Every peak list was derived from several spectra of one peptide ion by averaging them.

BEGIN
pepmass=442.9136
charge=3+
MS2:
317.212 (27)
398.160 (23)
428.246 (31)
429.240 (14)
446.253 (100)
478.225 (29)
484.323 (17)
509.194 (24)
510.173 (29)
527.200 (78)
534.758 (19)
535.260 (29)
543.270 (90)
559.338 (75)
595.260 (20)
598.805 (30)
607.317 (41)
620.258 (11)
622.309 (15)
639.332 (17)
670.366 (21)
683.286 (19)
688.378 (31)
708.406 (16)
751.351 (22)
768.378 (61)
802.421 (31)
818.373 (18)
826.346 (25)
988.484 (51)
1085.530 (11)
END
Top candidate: LKPGENEIEGLK (prob. 0.99)
PTMs: none
Formula: C58H99N15O20
Calculated monoisotopic mass: 1325.7191 Da
Matched intensity: 75%
Bond coverage: 8 of 11
Order not fixed by the main ion series: G4-E5, G10-K12
Ions assigned:
317.21  y3
398.16  internal-PGEN
428.25  y4-18
446.25  y4
527.20  internal-PGENE
534.76  y10-17^2
543.27  y10^2
559.34  y5
598.81  y11-17^2
607.32  y11^2
622.31  b6-17
639.33  b6
670.37  y6-18
688.38  y6
751.35  b7-17
768.38  b7
802.42  y7
988.48  y9
1085.53  y10

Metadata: Sample species: Zea mays. The data were collected using CID fragmentation.